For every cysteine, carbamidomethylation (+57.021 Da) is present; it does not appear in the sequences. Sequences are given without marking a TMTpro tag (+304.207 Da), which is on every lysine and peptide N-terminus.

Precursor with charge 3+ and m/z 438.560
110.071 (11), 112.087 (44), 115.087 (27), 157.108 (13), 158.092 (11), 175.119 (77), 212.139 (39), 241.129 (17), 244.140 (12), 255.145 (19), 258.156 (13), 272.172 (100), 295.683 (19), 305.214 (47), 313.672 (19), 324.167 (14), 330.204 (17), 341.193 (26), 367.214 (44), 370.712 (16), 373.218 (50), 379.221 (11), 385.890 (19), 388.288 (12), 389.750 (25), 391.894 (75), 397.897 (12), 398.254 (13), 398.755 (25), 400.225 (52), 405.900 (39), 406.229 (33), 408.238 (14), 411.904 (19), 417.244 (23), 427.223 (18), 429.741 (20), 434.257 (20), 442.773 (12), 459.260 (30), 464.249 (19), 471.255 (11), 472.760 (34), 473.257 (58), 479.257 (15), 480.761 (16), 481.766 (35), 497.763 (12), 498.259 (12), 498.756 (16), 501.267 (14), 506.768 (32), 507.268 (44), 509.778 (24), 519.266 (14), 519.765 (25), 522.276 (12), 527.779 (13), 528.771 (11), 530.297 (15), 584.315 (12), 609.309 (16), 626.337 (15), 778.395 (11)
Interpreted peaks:
m/z 272.172: y2
m/z 175.119: y1
m/z 305.214: intact tag
m/z 112.087: imm(R-NH3)
m/z 405.900: precursor-H3PO4^3+
m/z 472.760: b5-H3PO4^2+
m/z 341.193: y3-H3PO4
m/z 429.741: b4-NH3^2+
m/z 434.257: b1
m/z 255.145: y2-NH3
m/z 295.683: b2^2+
m/z 313.672: y5-H3PO4^2+
m/z 626.337: y5-H3PO4
m/z 157.108: y1-H2O
m/z 158.092: y1-NH3
Suggested sequence: ERERS[Phospho]PR
Estimated probability: 0.99
Next best: n/a
Mods: phosphorylation on S5 | Formula: C44[13C]7H90N17[15N]2O19P | Explained intensity: 32% | Observed mass: 1312.658 Da | Order taken from the database: E3-S5

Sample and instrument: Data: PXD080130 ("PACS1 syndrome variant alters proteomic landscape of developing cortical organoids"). In terms of species, the sample is from Homo sapiens. Recorded for this sample: material: cortical organoids. Peptides were produced with trypsin as the protease. Precursors were fragmented using HCD; instrument: Orbitrap Fusion Lumos.